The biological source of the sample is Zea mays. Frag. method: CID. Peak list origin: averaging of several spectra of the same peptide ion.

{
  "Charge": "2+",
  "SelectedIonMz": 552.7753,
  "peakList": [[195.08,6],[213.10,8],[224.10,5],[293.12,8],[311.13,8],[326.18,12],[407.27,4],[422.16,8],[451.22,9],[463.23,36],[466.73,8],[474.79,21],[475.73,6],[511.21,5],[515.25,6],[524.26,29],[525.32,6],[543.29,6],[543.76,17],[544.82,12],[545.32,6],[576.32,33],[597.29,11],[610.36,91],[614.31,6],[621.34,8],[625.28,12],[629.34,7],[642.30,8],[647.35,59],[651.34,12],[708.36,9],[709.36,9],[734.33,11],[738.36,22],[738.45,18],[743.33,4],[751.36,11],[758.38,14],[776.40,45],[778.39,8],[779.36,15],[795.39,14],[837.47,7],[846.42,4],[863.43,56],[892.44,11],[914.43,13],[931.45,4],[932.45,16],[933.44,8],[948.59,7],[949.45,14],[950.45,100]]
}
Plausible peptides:
1. GPSSEALHLGH - almost certain
Theoretical neutral mass: 1103.5360 Da
Backbone bonds with an ion: 10 of 10
Residues the ladder does not order: none
Fragment ions: y2 = 213.10, y3 = 326.18, y4 = 463.23, y5 = 576.32, y6 = 647.35, y7 = 776.40, y8 = 863.43, y9 = 950.45, y9²⁺ = 475.73, y10²⁺ = 524.26, b7 = 642.30, b8 = 779.36, b9 = 892.44, b10 = 949.45, y2-H2O = 195.08, y7-H2O = 758.38, y9-H2O = 932.45, y9-H2O²⁺ = 466.73, y10-H2O²⁺ = 515.25, b3-H2O = 224.10, b4-H2O = 311.13, b6-H2O = 511.21, b10-H2O = 931.45, a7 = 614.31, a8 = 751.36, parent-H2O²⁺ = 543.76, internal-EALH = 451.22, y9-H2O M+1 = 933.44